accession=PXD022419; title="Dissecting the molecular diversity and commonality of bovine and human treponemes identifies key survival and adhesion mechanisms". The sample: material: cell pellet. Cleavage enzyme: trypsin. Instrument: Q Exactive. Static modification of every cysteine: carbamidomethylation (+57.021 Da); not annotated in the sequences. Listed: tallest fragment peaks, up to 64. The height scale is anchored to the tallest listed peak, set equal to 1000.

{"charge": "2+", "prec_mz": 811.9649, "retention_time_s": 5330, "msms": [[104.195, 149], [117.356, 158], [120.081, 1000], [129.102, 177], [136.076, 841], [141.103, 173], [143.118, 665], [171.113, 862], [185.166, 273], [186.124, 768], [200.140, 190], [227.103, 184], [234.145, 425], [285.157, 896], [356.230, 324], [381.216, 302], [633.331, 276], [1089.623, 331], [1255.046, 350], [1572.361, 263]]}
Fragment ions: y2 at 234.145 | y3 at 381.216 | b2 at 171.113 | b3 at 285.157 | y1-H2O at 129.102 | a2 at 143.118 | F immonium at 120.081
Peptide: GLNVLSGFEVLLFSK - 90%
Mods: none | Formula: C77H123N17O21 | Monoisotopic mass: 1621.9079 Da | Matched intensity: 50% | Bond coverage: 4 of 14 | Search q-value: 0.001 | Residues the ladder does not order: G1-L2, V4-L12, S14-K15